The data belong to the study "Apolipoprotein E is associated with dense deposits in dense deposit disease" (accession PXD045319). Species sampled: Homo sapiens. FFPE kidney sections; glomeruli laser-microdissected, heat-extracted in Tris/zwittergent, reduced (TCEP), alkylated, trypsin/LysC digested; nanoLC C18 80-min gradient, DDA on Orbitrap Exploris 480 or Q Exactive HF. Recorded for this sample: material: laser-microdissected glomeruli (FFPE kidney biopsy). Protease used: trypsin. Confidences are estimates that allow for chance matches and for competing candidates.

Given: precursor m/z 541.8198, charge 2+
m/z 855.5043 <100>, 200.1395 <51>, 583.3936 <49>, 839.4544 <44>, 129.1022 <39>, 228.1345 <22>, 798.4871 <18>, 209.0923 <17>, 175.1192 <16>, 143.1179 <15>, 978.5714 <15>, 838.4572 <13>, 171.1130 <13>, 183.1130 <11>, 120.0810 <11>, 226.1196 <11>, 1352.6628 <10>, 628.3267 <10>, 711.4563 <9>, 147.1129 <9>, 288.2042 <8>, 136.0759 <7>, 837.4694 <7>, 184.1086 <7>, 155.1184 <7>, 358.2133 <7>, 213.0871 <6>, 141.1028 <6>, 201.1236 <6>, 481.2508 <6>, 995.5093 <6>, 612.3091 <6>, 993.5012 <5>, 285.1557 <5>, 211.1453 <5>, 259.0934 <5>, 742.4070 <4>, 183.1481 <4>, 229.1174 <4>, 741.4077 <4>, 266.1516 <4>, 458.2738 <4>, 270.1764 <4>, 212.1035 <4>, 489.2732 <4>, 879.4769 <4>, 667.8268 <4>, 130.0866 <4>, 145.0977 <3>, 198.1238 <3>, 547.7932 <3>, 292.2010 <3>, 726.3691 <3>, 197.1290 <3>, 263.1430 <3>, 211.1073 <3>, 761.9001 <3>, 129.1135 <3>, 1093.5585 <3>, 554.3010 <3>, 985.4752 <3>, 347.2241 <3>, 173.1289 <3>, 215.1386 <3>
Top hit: NLGSQPVVLR - 99%
Chemical formula: C47H83N15O14
Precursor mass error: +0.6 ppm
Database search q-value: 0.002
Taxon: Homo sapiens
Cleavage: one end was not made by the enzyme
Order not fixed by the main ion series: N1-L2, P6-V8
Annotation:
* 129.1135 = immonium R
* 143.1179 = int. LG-CO
* 171.1130 = int. LG
* 175.1192 = y1
* 197.1290 = int. PV
* 198.1238 = int. QP-CO
* 200.1395 = a2
* 211.1073 = b2-NH3
* 226.1196 = int. QP
* 228.1345 = b2
* 285.1557 = b3
* 288.2042 = y2
* 292.2010 = y5(2+)
* 583.3936 = y5
* 711.4563 = y6
* 798.4871 = y7
* 855.5043 = y8